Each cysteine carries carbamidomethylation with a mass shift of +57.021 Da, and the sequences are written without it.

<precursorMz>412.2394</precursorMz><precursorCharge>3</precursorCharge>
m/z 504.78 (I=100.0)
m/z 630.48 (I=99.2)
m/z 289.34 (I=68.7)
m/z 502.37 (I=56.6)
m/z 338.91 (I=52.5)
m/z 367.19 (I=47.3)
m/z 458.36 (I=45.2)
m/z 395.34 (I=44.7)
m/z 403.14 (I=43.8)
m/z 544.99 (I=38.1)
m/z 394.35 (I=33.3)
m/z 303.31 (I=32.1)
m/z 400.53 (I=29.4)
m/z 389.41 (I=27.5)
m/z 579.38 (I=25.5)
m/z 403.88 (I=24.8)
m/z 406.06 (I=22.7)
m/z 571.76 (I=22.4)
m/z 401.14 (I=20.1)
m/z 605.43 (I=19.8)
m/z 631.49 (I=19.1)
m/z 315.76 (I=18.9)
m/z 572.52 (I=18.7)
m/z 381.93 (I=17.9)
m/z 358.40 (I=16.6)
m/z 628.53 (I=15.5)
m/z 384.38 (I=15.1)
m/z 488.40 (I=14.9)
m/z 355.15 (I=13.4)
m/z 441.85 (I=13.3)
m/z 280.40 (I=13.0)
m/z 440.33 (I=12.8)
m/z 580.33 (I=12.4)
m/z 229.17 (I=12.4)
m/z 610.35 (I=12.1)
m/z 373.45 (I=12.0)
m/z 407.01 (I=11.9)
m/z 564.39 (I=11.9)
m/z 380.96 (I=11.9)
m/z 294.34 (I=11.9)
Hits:
- KIDTFQEILK (prob. 0.99)
Modifications: none; Theoretical neutral mass: 1233.6969 Da; Mass error: -0.4 ppm; Explained intensity: 38%; Bond coverage: 5 of 9; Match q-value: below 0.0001; Neutral mass: 1233.696 Da
Interpreted peaks: 303.31 -> b5++ | 315.76 -> y5++ | 367.19 -> b6++ | 373.45 -> y3 | 389.41 -> y6++ | 458.36 -> b4 | 488.40 -> b8++ or y8-H2O++ | 502.37 -> y4 | 544.99 -> b9++ | 605.43 -> b5 | 630.48 -> y5 | 631.49 -> y5 isotope

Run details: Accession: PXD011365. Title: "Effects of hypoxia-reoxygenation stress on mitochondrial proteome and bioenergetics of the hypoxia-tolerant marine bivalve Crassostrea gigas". Sampled organism(s): Magallana gigas. The sample: material: gill mitochondria; extract: phosphoprotein-enriched mitochondrial proteins. Digestion protease: trypsin. MS2 resolution: low (0.5 m/z tolerance).